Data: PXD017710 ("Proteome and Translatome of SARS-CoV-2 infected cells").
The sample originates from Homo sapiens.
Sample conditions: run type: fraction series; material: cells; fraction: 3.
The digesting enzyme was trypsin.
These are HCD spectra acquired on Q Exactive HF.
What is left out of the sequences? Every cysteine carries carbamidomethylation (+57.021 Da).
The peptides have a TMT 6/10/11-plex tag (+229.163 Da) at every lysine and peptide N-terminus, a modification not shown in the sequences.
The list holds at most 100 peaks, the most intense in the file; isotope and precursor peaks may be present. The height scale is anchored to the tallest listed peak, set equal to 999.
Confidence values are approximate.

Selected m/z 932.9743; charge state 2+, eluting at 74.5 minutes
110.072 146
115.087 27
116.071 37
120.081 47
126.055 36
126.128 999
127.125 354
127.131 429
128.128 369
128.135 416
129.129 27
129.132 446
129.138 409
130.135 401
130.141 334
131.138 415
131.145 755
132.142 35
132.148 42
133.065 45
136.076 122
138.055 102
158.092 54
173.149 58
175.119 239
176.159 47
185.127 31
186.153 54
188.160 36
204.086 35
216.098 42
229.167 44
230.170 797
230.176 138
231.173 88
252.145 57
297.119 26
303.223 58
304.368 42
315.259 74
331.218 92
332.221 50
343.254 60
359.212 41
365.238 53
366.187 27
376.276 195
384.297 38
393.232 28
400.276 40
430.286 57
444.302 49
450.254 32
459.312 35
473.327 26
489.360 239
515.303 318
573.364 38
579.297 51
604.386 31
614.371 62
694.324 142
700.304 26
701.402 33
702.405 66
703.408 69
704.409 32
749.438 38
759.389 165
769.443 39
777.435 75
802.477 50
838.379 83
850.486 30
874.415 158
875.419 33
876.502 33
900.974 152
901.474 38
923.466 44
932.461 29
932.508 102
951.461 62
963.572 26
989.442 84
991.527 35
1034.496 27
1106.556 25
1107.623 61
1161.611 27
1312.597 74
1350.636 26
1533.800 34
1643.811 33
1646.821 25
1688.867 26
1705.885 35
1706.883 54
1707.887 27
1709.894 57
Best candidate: YGEDSGLM(+15.99)YDLK
ID confidence: very high
Modified residues: oxidation on M8
Calculated mass: 1863.9330 Da
Bonds covered: 9 of 11
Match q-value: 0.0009
From protein: Histidine--tRNA ligase, mitochondrial (HARS2, P49590)
Location: 108-119
Observed mass: 1863.934 Da
Order taken from the database: S5-G6, M8-Y9
Peak assignments:
mz,ion
376.276,y1+ +K
489.360,y2+ +L
604.386,y3+ +D
393.232,b1+ +Y
450.254,b2+ +G
579.297,b3+ +E
694.324,b4+ +D
838.379,b6+ +SG
951.461,b7+ +L
749.438,y4-H2O+
850.486,y5-CH4SO+
963.572,y6-CH4SO+
1107.623,y8-CH4SO+
1034.496,b8-CH4SO+
1312.597,b10-CH4SO+
365.238,a1+
923.466,a7+
900.974,p-CH4SO++
136.076,imm(Y)
230.170,tag ion
126.128,reporter ion
127.125,reporter ion
127.131,reporter ion
128.128,reporter ion
128.135,reporter ion
129.129,reporter ion
129.132,reporter ion
129.138,reporter ion
130.135,reporter ion
130.141,reporter ion
131.138,reporter ion
131.145,reporter ion
132.142,reporter ion isotope
132.148,reporter ion isotope
231.173,tag ion isotope
901.474,p-CH4SO++ isotope